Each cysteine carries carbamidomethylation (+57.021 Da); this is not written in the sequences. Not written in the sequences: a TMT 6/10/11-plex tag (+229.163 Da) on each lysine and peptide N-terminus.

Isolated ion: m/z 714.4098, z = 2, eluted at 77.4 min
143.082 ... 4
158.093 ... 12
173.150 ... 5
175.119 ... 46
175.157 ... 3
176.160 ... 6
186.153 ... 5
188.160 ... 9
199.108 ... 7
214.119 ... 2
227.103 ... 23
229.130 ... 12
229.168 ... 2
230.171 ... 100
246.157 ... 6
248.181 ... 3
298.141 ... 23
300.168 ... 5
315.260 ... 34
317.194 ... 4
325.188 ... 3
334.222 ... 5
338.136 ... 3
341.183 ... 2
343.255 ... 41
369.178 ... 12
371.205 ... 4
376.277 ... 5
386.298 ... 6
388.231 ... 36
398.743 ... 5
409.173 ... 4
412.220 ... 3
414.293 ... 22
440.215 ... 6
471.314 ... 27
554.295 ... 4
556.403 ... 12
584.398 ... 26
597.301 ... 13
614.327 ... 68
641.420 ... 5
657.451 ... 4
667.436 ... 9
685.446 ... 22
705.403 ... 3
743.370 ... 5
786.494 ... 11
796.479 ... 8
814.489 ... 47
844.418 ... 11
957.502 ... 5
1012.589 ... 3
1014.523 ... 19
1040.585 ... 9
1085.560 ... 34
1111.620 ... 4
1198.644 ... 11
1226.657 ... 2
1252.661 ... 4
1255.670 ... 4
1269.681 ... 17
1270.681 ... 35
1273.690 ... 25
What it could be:
- LAGLTEPEAAAR 99%
Modifications: only the fixed ones | Mass error: +4.7 ppm | Matched intensity: 81% | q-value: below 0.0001 | Protein match: Voltage-gated potassium channel KCNC3 (Kcnc3, Q63959) | Position in protein: 116-127 | Protein's organism: Mus musculus
Fragment ions:
143.082 ... 4 "int(AA)"
158.093 ... 12 "y1-NH3"
173.150 ... 5 "?"
175.119 ... 46 "y1"
175.157 ... 3 "?"
176.160 ... 6 "?"
186.153 ... 5 "?"
188.160 ... 9 "?"
199.108 ... 7 "int(EP-CO)"
214.119 ... 2 "int(AAA)"
227.103 ... 23 "int(EP)"
229.130 ... 12 "y2-NH3"
229.168 ... 2 "?"
230.171 ... 100 "cleaved tag"
246.157 ... 6 "y2"
248.181 ... 3 "?"
298.141 ... 23 "int(PEA)"
300.168 ... 5 "y3-NH3"
315.260 ... 34 "a1"
317.194 ... 4 "y3"
325.188 ... 3 "?"
334.222 ... 5 "?"
338.136 ... 3 "?"
341.183 ... 2 "?"
343.255 ... 41 "b1"
369.178 ... 12 "int(PEAA)"
371.205 ... 4 "y4-NH3"
376.277 ... 5 "?"
386.298 ... 6 "a2"
388.231 ... 36 "y4"
398.743 ... 5 "?"
409.173 ... 4 "?"
412.220 ... 3 "?"
414.293 ... 22 "b2"
440.215 ... 6 "int(PEAAA)"
471.314 ... 27 "b3"
554.295 ... 4 "?"
556.403 ... 12 "a4"
584.398 ... 26 "b4"
597.301 ... 13 "y6-NH3"
614.327 ... 68 "y6"
641.420 ... 5 "?"
657.451 ... 4 "a5"
667.436 ... 9 "b5-H2O"
685.446 ... 22 "b5"
705.403 ... 3 "precursor-H2O 2+"
743.370 ... 5 "y7"
786.494 ... 11 "a6"
796.479 ... 8 "b6-H2O"
814.489 ... 47 "b6"
844.418 ... 11 "y8"
957.502 ... 5 "y9"
1012.589 ... 3 "a8"
1014.523 ... 19 "y10"
1040.585 ... 9 "b8"
1085.560 ... 34 "y11"
1111.620 ... 4 "b9"
1198.644 ... 11 "?"
1226.657 ... 2 "?"
1252.661 ... 4 "?"
1255.670 ... 4 "?"
1269.681 ... 17 "?"
1270.681 ... 35 "?"
1273.690 ... 25 "?"

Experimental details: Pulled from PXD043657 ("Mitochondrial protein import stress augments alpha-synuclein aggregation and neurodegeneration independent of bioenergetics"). Sample from Mus musculus. The sample: material: spinal cord, Triton X-100 insoluble fraction; extract: 0.5% Triton X-100 insoluble fraction. Proteolytic enzyme: trypsin. Run on Orbitrap Fusion Lumos.